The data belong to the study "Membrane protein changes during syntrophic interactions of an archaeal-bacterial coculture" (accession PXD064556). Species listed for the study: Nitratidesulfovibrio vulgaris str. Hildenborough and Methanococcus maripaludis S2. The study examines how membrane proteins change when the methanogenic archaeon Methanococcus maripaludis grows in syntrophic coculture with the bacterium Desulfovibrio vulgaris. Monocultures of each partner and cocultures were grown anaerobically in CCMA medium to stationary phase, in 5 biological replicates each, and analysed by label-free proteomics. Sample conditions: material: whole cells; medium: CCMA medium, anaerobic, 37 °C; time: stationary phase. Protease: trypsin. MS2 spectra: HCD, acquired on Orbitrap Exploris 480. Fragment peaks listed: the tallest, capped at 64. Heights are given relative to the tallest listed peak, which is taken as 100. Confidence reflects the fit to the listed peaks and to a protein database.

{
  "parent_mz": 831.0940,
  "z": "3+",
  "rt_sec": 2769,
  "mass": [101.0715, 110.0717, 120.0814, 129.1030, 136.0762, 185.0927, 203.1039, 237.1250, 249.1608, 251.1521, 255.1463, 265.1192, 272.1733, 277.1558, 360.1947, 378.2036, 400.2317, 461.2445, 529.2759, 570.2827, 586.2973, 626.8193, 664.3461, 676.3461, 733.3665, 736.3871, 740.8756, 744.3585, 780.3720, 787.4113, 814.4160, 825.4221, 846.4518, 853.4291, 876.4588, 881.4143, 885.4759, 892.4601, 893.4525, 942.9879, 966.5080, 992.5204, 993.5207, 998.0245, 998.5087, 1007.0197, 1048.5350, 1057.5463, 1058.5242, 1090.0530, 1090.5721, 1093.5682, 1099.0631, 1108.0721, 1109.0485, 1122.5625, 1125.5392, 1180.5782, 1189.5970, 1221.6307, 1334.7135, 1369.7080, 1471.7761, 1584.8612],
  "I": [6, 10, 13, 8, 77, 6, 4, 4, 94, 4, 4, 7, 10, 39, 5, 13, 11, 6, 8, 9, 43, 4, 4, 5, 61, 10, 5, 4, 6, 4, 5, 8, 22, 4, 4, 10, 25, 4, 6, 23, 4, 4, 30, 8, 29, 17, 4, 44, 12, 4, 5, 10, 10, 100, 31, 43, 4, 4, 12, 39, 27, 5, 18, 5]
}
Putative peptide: LYTTQDGQLHLVEFLFGEQPR
Confidence: firm, 99%
Also possible: -
Molecular formula: C114H171N29O34
Theoretical neutral mass: 2490.2543 Da
Matched intensity: 87%
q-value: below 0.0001
Protein: Glu/Leu/Phe/Val dehydrogenase family protein (DVU_0964, Q72DG5)
Protein's organism: Nitratidesulfovibrio vulgaris
Stretches of unproven order: G7-Q8, P20-R21
Annotation:
272.1733,y2
400.2317,y3
529.2759,y4
586.2973,y5
733.3665,y6
846.4518,y7
993.5207,y8
1122.5625,y9
1221.6307,y10
1334.7135,y11
1471.7761,y12
736.3871,y12 2+
1584.8612,y13
885.4759,y15 2+
942.9879,y16 2+
1007.0197,y17 2+
1057.5463,y18 2+
1108.0721,y19 2+
1189.5970,y20 2+
277.1558,b2
378.2036,b3
1369.7080,b12
255.1463,y2-NH3
998.5087,y17-NH3 2+
1048.5350,y18-H2O 2+
1099.0631,y19-H2O 2+
360.1947,b3-H2O
461.2445,b4-H2O
570.2827,b10-H2O 2+
626.8193,b11-H2O 2+
740.8756,b13-H2O 2+
814.4160,b14-H2O 2+
249.1608,a2
825.4221,prec-NH3 3+
185.0927,internal-TT-H2O
203.1039,internal-TT
237.1250,internal-YT-CO
251.1521,internal-LH
265.1192,internal-YT
101.0715,imm(Q)
110.0717,imm(H)
120.0814,imm(F)
136.0762,imm(Y)